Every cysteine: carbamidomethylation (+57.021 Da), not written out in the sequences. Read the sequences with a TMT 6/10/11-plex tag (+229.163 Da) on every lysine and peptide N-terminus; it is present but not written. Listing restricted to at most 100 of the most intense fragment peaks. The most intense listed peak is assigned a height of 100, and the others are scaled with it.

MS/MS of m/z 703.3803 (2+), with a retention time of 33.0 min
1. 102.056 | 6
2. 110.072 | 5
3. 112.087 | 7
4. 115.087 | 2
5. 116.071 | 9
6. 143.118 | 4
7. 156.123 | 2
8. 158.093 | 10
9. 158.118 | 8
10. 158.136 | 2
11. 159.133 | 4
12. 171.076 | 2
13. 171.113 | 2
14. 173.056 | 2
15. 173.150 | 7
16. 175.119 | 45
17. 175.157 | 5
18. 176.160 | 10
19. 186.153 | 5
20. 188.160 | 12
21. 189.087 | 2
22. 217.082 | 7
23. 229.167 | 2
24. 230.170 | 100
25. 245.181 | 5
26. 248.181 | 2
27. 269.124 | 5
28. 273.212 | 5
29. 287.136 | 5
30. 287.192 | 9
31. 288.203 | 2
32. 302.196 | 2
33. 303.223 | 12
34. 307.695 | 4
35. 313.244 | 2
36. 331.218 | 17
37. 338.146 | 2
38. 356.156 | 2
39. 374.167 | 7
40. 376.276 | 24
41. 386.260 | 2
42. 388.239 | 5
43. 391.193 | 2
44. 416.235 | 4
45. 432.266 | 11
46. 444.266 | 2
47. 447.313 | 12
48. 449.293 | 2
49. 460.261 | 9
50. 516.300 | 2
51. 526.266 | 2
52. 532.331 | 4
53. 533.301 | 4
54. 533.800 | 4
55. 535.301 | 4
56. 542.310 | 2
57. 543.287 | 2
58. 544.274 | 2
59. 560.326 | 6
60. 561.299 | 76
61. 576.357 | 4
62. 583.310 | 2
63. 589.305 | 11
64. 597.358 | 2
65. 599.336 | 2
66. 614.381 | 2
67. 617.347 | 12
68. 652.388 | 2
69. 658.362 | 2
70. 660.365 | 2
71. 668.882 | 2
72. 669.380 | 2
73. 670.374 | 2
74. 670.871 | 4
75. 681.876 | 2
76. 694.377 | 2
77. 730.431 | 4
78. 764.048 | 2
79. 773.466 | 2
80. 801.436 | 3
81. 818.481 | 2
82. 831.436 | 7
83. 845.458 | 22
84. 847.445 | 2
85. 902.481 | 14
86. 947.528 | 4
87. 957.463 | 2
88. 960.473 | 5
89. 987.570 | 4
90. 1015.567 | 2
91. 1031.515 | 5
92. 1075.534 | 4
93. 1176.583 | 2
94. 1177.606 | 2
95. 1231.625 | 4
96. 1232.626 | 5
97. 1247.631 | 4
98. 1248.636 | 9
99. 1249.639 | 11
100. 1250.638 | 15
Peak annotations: 102.056 = imm(E); 112.087 = imm(R-NH3); 158.093 = y1-NH3; 175.119 = y1; 230.170 = cleaved tag; 287.136 = y2-NH3; 303.223 = a1; 331.218 = b1; 374.167 = y3-NH3; 391.193 = y3; 432.266 = b2; 532.331 = a3; 542.310 = b3-H2O; 544.274 = y5-NH3; 560.326 = b3; 561.299 = y5; 599.336 = b4-H2O; 617.347 = b4; 694.377 = parent-H2O++; 730.431 = b5; 845.458 = b6; 902.481 = b7; 957.463 = y9-NH3; 987.570 = a8; 1015.567 = b8; 1075.534 = y10
What it could be:
1) TTQGLDGLSER | very high
Modified residues: only the fixed ones; Molecular formula: C55[13C]4H101N16[15N]O22; Error: +3.5 ppm; Share of listed intensity explained: 54%; Backbone bonds with an ion: 9 of 10; Specificity: one end was not made by the enzyme

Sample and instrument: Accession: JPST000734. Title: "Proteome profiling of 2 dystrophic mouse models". The biological source of the sample is Mus musculus. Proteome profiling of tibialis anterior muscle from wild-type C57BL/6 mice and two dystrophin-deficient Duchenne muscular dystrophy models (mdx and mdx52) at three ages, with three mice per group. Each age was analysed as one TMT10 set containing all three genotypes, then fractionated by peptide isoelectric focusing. Sample details: strain: C57BL/6 background; material: tibialis anterior muscle; health: mixed: healthy and Duchenne muscular dystrophy models; time: 16 weeks of age; multiplexed genotypes: wild type, mdx, mdx52 (3 mice each); fraction: IEF fraction 38. Proteins were cut into peptides with trypsin. Mass spectrometer: Q Exactive. Fragmentation method: HCD.